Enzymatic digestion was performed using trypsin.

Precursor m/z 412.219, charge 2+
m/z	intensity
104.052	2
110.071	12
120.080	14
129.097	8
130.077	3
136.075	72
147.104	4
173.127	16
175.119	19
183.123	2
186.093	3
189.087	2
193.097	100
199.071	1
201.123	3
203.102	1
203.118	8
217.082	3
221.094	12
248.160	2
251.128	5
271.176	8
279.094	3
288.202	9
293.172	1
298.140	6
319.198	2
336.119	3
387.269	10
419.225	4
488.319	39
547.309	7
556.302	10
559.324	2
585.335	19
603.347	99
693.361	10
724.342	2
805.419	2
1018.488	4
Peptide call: GYDTVIR [confident]
Bonds covered: 5 of 6; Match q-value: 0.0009; Precursor neutral mass: 822.423 Da
Peak annotations: {"136.08": "immonium Y", "173.13": "internal-TV-CO", "175.12": "y1", "189.09": "internal-DT-CO", "193.10": "a2", "199.07": "internal-DT-H2O", "201.12": "internal-TV", "217.08": "internal-DT", "221.09": "b2", "271.18": "y2-NH3", "288.20": "y2", "293.17": "y5-H2O(2+)", "336.12": "b3", "387.27": "y3", "488.32": "y4", "585.34": "y5-H2O", "603.35": "y5"}